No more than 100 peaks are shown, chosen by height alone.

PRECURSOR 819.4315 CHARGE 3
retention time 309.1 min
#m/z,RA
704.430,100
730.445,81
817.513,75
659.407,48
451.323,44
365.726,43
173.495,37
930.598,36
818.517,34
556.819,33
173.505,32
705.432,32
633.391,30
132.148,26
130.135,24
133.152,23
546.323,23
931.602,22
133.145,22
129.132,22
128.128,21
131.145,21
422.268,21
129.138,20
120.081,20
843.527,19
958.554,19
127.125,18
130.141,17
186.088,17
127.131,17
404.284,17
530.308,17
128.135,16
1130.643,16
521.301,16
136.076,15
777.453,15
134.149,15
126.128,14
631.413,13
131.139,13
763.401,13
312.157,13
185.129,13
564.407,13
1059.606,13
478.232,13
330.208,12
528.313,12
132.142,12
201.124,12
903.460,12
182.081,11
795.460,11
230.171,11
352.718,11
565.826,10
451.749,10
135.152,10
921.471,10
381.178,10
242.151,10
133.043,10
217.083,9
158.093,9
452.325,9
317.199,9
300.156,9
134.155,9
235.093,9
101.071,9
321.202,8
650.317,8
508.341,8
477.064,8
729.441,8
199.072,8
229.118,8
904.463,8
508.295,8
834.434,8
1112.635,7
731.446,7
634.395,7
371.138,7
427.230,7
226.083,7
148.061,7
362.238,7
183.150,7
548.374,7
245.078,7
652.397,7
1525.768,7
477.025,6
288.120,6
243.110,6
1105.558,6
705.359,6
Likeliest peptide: (+304.21)-GPSIALDTAC(+57.02)SSSLLALQNAY, probability 0.90
Mods: a TMTpro tag on the N-terminus and carbamidomethylation on C10
Bonds covered: 9 of 20
Protein: Fatty acid synthase (Fasn, P19096)
Residues: 152-172
Taxon: Mus musculus
Observed mass: 2455.273 Da
Peptide ends: one end was not made by the enzyme
Residues the ladder does not order: P2-S3, C10-A20
Assigned peaks: imm Q 101.071 | reporter 126.128 | reporter 127.125 | reporter 127.131 | reporter 128.128 | reporter 128.135 | reporter 129.132 | reporter 129.138 | reporter 130.135 | reporter 130.141 | reporter 131.139 | reporter 131.145 | reporter 132.142 | reporter 132.148 | imm C(cam) 133.043 | reporter 133.145 | reporter 133.152 | reporter 134.149 | reporter 134.155 | reporter 135.152 | imm Y 136.076 | y1 182.081 | int DTA 288.120 | int ALD 300.156 | b1 362.238 | int ALQN 427.230 | b3-H2O 528.313 | b3 546.323 | a4 631.413 | b4 659.407 | b5 730.445 | b5+i 731.446 | b6 843.527 | b7 958.554 | b8 1059.606 | b9-H2O 1112.635 | b9 1130.643

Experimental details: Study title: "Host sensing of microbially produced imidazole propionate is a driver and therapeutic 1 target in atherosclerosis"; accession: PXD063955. The sample was sourced from Mus musculus. Proteins were proteolysed with trypsin. Acquired on Orbitrap Fusion with HCD.